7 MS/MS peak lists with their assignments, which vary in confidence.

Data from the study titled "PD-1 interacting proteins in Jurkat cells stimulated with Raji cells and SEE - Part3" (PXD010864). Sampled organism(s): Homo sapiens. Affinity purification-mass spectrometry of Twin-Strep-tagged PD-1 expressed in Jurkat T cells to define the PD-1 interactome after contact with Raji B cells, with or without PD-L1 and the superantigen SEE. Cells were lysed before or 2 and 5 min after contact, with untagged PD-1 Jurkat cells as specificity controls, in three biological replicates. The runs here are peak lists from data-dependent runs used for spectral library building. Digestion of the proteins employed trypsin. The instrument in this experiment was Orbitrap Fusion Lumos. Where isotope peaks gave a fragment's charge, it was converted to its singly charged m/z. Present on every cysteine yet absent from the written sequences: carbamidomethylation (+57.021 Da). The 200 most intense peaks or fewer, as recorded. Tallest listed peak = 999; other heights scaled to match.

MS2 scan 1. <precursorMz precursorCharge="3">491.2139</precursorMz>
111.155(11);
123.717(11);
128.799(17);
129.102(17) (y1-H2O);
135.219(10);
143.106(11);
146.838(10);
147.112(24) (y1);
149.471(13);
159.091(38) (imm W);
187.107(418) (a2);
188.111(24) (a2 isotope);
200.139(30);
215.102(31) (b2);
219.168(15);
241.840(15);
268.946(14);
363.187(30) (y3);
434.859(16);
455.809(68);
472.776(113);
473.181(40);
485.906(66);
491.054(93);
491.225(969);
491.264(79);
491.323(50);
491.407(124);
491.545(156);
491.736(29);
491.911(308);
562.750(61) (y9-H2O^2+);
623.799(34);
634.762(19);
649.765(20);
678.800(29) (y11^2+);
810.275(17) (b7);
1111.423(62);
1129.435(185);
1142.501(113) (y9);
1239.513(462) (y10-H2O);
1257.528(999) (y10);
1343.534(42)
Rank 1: DVDEIEAWISEK + a calcium ion in place of two protons (+37.947 Da) (site open)
Match confidence: very likely, 90%

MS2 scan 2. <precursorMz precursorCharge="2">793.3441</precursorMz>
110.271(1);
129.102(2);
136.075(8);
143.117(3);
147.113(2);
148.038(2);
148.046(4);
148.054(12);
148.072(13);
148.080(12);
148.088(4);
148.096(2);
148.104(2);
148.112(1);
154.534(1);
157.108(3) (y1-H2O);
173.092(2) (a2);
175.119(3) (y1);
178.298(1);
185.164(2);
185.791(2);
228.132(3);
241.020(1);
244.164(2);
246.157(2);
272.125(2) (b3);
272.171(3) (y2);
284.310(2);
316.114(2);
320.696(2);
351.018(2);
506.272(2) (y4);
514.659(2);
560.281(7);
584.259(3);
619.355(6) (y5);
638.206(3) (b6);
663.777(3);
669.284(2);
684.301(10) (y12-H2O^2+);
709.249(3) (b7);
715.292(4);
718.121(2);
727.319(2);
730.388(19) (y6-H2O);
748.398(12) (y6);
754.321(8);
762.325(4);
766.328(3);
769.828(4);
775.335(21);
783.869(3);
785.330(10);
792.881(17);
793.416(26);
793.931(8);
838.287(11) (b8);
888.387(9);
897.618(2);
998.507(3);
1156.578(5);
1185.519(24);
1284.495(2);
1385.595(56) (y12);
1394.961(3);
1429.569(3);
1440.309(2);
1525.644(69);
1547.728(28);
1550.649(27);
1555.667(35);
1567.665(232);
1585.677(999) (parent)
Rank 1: AEAEAQAEELSFPR, carrying a calcium ion in place of two protons (+37.947 Da) at an undetermined site
Match confidence: toss-up, 40%

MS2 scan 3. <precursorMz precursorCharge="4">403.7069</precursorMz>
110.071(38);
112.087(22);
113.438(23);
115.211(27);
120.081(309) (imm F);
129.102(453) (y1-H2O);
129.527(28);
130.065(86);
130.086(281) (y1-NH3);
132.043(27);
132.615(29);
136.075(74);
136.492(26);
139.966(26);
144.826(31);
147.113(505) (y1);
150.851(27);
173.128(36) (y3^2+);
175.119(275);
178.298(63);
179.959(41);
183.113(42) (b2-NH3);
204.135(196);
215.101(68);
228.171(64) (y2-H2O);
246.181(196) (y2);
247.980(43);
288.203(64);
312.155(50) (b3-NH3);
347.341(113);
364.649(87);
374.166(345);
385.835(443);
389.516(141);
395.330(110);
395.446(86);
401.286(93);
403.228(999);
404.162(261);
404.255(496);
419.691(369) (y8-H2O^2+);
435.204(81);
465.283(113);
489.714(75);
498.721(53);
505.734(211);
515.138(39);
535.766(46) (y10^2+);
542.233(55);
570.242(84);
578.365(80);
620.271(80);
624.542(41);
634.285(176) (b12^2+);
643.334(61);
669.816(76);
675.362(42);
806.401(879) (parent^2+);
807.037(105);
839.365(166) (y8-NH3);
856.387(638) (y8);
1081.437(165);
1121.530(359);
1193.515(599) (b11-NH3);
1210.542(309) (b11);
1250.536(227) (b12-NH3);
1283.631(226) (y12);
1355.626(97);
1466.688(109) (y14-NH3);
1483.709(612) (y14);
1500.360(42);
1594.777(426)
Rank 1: KAEVNTIPGFDGVVK plus a calcium ion in place of two protons (+37.947 Da), site not determined
Match confidence: very likely, 90%

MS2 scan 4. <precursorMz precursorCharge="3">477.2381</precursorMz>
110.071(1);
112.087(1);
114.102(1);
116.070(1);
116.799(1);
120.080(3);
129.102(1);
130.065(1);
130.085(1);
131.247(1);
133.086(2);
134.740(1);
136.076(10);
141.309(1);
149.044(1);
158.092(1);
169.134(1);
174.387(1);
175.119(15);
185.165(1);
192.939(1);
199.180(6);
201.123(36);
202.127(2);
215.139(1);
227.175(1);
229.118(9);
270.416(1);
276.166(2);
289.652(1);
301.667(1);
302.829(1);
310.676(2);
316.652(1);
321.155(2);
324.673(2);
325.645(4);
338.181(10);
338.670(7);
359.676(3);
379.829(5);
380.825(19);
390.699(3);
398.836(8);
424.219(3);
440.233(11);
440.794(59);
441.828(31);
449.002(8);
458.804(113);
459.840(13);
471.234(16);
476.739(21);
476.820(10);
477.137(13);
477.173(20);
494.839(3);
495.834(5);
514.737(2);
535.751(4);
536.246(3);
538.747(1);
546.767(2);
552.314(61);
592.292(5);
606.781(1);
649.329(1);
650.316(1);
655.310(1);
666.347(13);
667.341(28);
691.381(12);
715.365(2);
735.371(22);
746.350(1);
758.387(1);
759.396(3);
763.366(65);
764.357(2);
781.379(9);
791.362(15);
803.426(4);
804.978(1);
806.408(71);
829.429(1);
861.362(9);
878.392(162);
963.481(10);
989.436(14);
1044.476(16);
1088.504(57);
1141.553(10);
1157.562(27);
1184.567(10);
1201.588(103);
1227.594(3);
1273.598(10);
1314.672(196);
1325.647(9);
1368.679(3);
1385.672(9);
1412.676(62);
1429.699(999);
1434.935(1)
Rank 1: no confident match

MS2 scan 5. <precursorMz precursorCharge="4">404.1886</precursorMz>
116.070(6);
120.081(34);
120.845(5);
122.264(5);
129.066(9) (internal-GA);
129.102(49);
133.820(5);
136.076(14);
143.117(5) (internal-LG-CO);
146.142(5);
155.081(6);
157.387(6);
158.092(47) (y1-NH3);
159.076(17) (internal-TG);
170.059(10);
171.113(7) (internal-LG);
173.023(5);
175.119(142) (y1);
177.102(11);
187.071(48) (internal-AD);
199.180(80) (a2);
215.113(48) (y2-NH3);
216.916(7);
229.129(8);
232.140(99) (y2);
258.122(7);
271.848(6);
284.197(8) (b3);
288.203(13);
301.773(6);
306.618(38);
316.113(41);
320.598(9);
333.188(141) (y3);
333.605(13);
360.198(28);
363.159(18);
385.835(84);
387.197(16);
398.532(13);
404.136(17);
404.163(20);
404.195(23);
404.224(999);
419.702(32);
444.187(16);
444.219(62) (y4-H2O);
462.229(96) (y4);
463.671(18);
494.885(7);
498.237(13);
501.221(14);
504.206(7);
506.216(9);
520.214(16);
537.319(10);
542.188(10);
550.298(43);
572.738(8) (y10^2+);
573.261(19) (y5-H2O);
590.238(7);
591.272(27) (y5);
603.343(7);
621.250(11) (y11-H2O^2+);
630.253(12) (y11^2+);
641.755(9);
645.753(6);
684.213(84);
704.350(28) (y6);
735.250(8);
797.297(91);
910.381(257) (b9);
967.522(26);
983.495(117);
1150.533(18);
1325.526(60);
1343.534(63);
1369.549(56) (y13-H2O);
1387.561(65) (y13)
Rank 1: ILGADTSVDLEETGR, carrying a calcium ion in place of two protons (+37.947 Da) at an undetermined site
Match confidence: very likely, 90%

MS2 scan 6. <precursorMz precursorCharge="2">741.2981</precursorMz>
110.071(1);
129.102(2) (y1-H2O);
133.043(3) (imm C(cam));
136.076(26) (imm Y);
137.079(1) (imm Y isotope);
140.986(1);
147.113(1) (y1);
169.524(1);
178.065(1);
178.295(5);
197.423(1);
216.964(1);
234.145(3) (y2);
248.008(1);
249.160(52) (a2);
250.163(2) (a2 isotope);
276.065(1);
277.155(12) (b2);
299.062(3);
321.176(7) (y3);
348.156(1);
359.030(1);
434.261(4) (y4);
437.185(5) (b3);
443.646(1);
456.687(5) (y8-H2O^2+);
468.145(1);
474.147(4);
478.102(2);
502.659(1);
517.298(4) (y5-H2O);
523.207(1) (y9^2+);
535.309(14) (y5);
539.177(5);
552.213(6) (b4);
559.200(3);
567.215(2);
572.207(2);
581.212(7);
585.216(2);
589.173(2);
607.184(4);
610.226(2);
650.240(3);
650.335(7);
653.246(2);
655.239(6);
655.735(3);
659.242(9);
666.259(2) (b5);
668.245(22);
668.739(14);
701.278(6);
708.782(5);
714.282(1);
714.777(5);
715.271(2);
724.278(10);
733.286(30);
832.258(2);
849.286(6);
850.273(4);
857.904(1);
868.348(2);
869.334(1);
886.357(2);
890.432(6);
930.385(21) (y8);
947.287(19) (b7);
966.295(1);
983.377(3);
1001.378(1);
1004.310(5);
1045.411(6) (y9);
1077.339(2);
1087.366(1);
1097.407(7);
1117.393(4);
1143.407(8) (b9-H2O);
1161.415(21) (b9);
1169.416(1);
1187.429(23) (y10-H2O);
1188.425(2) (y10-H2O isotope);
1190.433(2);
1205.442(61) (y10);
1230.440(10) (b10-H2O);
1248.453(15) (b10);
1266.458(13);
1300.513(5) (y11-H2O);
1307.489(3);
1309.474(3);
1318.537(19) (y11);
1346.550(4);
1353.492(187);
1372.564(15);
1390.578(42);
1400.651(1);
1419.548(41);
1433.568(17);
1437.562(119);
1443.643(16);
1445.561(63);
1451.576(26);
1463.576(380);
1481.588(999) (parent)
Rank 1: YICDNQDTISSK plus a calcium ion in place of two protons (+37.947 Da), site not determined
Match confidence: toss-up, 40%

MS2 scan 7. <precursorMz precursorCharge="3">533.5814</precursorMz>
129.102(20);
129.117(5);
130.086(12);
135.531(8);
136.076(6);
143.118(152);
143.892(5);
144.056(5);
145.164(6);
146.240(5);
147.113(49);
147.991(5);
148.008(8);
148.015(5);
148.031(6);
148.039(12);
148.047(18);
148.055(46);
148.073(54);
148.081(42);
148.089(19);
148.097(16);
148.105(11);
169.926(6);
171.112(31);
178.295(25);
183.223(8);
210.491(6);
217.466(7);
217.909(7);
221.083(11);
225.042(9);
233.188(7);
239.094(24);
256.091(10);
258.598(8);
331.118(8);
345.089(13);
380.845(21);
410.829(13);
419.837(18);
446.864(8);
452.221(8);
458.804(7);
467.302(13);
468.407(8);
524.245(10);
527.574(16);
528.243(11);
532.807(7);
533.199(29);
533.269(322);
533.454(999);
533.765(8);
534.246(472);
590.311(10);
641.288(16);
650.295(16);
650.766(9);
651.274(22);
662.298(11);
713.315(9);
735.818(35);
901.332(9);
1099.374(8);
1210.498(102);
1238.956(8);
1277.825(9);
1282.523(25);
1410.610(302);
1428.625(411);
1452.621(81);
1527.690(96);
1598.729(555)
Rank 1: not identified